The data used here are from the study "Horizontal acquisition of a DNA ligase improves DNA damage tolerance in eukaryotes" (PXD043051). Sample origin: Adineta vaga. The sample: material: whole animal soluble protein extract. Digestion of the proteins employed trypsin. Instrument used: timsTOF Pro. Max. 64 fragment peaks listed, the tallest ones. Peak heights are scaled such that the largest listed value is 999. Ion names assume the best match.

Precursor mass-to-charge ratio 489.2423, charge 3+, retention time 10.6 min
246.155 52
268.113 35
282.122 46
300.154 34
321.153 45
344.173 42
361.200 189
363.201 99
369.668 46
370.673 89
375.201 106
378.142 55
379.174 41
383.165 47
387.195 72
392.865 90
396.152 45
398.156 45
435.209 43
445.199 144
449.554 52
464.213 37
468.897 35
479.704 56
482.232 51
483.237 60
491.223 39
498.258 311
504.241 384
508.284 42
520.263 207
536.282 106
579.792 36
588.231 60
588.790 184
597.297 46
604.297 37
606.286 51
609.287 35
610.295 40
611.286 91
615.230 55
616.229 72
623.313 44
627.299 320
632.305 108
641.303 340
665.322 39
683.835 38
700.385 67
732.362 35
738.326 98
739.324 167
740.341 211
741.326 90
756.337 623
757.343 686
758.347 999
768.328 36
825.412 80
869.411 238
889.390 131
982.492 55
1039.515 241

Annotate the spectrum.
246.155 y2 +AR, 375.201 y3 +E, 504.241 y4 +E, 641.303 y5 +H, 321.153 y5(2+), 756.337 y6 +D, 869.411 y7 +L, 435.209 y7(2+), 982.492 y8 +I, 1039.515 y9 +G, 520.263 y9(2+), 588.790 y10(2+) +H, 392.865 y10(3+), 632.305 y11(2+) +S, 597.297 b6, 825.412 b8 +LD, 738.326 y6-H2O, 369.668 y6-H2O(2+), 579.792 y10-H2O(2+), 483.237 p-H2O(3+), 378.142 internal-HEE-H2O, 383.165 internal-TSHG, 396.152 internal-HEE

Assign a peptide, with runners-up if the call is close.
TTSHGILDHEEAR
P(correct): 99%